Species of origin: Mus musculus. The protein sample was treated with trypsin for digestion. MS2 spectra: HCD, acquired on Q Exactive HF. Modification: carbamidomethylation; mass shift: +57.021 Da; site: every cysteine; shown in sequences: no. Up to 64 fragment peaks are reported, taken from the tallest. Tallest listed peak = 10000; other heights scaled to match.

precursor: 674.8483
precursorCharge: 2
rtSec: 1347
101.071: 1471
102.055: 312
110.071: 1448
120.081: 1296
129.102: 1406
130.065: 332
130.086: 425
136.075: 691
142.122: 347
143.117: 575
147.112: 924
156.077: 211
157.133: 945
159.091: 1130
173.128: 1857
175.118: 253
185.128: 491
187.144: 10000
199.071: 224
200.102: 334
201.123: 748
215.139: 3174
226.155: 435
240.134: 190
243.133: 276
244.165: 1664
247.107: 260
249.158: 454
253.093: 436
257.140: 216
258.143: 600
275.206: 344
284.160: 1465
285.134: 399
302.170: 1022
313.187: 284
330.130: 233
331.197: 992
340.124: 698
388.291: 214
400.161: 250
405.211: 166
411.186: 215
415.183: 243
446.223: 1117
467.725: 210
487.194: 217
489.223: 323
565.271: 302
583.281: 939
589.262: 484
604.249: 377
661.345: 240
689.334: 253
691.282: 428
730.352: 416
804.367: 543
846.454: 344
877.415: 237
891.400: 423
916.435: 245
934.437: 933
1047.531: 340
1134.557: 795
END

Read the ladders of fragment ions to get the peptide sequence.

The precursor appears at m/z 674.8483 with charge 2+; its neutral mass is 1347.682 Da.

From a start of water plus a proton (19.018), the y ions read from the C-terminal end:
y1 147.112: +128.094 = K
y2 244.165: +97.053 = P
y3 331.197: +87.032 = S
y4 446.223: +115.026 = perhaps D
y5 583.281: +137.058 = H
y6 730.352: +147.071 = F
y7 877.415: +147.063 = F
y8 934.437: +57.022 = G
y9 1047.531: +113.094 = L/I
y10 1134.557: +87.026 = S
What remains between the final y ion and the whole peptide (MH+)? 214.13 = a gap consistent with L/I + T

Here is the b series, read from the N-terminus and starting from a proton (1.007):
b2 215.139: +214.132 = a gap consistent with L/I + T
b3 302.170: +87.031 = S

These steps get as far as (214.132 Da)SLGFFH(115.026 Da)SPK, leaving the gaps open. Each L may be isoleucine.

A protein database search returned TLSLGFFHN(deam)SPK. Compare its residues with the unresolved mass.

214.132: TL, 214.132 by calculation
115.026: N(deam), 115.027 by calculation
The whole peptide comes to 1347.682 Da, against 1347.682 measured.

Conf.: 99%
What each peak is:
147.11	y1
244.17	y2
331.20	y3
446.22	y4
583.28	y5
730.35	y6
877.42	y7
934.44	y8
467.73	y8++
1047.53	y9
1134.56	y10
215.14	b2
302.17	b3
129.10	y1-H2O
130.09	y1-NH3
226.16	y2-H2O
313.19	y3-H2O
565.27	y5-H2O
916.44	y8-H2O
284.16	b3-H2O
187.14	a2
173.13	int(LS-CO)
201.12	int(LS)
240.13	int(SLG-H2O)
253.09	int(HN(deam))
257.14	int(FH-CO)
258.14	int(SLG)
285.13	int(FH)
340.12	int(HN(deam)S)
400.16	int(FHN(deam))
405.21	int(SLGF)
487.19	int(FHN(deam)S)
489.22	int(GFFH)
110.07	immonium H
120.08	immonium F